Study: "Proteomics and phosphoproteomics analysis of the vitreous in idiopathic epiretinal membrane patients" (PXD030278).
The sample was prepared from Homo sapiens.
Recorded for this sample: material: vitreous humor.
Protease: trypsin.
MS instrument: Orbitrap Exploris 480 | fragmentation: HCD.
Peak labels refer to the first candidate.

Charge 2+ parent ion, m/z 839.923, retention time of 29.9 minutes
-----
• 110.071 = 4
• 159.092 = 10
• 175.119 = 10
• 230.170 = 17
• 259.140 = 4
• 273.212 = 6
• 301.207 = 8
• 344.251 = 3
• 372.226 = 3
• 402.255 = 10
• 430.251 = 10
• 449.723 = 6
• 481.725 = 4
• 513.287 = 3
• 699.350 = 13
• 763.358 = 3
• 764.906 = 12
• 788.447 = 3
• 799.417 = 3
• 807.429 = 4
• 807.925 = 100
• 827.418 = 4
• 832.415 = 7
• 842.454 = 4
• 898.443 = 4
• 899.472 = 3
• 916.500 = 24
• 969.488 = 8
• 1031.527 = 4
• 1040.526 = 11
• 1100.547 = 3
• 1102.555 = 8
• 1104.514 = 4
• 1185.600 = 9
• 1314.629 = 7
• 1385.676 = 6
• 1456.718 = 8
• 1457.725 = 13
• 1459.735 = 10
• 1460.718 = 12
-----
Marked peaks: 159.092 [W immonium]; 175.119 [y1]; 230.170 [cleaved tag]; 259.140 [y2-NH3]; 273.212 [a1]; 301.207 [b1]; 372.226 [y3-NH3]; 402.255 [a2]; 430.251 [b2]; 513.287 [b3-CH4SO]; 699.350 [b5-CH4SO]; 763.358 [b5]; 788.447 [y7]; 807.925 [parent-CH4SO++]; 898.443 [b7-CH4SO]; 899.472 [y8-NH3]; 916.500 [y8]; 969.488 [b8-CH4SO]; 1031.527 [y9]; 1040.526 [b9-CH4SO]; 1102.555 [y10]; 1104.514 [b9]; 1185.600 [y11-CH4SO]; 1385.676 [b11-H2O]
Top candidate: [TMT6plex]-AEM[Oxidation]ADQAAAWLTR
Posterior probability: 0.99
Close rivals: none found
Explained intensity: 73% | Bonds covered: 8 of 12